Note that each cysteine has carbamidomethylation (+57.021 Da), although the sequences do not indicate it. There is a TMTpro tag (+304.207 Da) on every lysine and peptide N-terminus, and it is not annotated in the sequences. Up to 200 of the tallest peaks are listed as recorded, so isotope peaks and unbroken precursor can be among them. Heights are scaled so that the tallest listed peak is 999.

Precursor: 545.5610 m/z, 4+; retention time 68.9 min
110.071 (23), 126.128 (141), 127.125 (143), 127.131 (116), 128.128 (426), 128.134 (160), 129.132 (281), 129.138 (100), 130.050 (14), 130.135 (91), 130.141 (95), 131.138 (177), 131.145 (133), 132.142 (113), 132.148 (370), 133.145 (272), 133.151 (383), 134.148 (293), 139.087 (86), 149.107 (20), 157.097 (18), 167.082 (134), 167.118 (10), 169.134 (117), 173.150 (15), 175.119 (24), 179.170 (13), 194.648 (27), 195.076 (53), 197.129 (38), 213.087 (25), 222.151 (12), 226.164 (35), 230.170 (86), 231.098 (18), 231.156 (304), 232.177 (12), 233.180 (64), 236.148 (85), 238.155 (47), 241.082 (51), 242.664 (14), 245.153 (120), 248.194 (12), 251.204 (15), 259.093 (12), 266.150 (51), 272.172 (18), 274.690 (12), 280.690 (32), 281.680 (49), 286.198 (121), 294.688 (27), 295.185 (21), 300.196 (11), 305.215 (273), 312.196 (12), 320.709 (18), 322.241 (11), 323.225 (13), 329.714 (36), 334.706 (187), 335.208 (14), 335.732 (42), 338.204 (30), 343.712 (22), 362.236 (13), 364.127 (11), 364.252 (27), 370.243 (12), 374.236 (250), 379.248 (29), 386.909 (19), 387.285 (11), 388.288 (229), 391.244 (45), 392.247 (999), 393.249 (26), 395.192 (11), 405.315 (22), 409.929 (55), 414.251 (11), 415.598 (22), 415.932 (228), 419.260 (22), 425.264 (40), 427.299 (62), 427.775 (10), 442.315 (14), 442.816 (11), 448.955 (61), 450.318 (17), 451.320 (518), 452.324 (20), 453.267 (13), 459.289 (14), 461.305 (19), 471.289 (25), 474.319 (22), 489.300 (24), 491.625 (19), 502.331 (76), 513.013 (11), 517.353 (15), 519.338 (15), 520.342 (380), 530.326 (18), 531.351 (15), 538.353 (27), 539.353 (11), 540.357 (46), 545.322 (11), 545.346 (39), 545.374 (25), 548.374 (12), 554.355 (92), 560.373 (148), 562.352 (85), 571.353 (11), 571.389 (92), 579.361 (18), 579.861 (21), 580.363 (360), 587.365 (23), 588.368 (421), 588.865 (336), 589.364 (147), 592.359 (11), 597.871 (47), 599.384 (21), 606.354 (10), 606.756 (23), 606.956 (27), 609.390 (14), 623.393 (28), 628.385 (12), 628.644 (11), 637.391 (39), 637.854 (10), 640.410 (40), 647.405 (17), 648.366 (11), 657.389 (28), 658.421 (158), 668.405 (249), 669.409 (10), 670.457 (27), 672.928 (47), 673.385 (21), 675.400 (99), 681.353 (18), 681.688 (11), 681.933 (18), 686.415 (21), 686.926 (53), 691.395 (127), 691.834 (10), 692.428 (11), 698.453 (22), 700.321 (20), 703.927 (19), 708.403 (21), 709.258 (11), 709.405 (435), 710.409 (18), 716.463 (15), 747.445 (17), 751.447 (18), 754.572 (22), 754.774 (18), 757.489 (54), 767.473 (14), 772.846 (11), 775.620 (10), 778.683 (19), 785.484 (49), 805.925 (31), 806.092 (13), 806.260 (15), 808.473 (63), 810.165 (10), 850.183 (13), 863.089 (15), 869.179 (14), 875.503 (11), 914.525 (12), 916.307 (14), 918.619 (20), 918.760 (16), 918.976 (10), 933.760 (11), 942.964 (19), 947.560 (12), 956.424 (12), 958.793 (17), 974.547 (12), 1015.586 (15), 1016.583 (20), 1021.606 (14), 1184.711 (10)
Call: SPVSKS(ph)PVEEK
Reliability: 99%
Alternative assignments: none found
Modified residues: phosphorylation on S6
Chemical formula: C75[13C]21H163N16[15N]6O31P
Calculated monoisotopic mass: 2178.2119 Da
Precursor mass error: +1.4 ppm
Bond coverage: 10 of 10
Ion assignments: 126.128 (reporter), 127.125 (reporter), 127.131 (reporter), 128.128 (reporter), 128.134 (reporter), 129.132 (reporter), 129.138 (reporter), 130.135 (reporter), 130.141 (reporter), 131.138 (reporter), 131.145 (reporter), 132.142 (reporter), 132.148 (reporter), 133.145 (reporter), 133.151 (reporter), 134.148 (reporter), 169.134 (PV-CO internal), 197.129 (PV internal), 226.164 (y(1)++), 231.098 (EE-CO internal), 241.082 (EE-H2O internal), 259.093 (EE internal), 281.680 (y(2)-H2O++), 305.215 (tag ion), 364.127 (S(ph)PV internal), 364.252 (a(1)), 392.247 (b(1)), 393.249 (b(1) M+1), 451.320 (y(1)), 452.324 (y(1) M+1), 453.267 (y(5)++), 461.305 (a(2)), 471.289 (b(2)-H2O), 489.300 (b(2)), 502.331 (SK-H2O internal), 520.342 (SK internal), 554.355 (b(5)++), 560.373 (a(3)), 562.352 (y(2)-H2O), 580.363 (y(2)), 588.368 (b(3)), 637.391 (b(7)-H3PO4++), 637.854 (b(6)++), 647.405 (a(4)), 657.389 (b(4)-H2O), 675.400 (b(4)), 686.926 (b(8)-H3PO4++), 691.395 (y(3)-H2O), 703.927 (y(7)-H3PO4++), 709.405 (y(3)), 710.409 (y(3) M+1), 716.463 (PVSK internal), 747.445 (y(8)-H3PO4++), 751.447 (b(9)-H3PO4++), 808.473 (y(4)), 974.547 (y(6)-H3PO4)

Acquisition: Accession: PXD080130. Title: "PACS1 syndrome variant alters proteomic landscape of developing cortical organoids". Source organism: Homo sapiens. Experimental condition: material: cortical organoids. Cleaved with trypsin. Instrument: Orbitrap Fusion Lumos, HCD.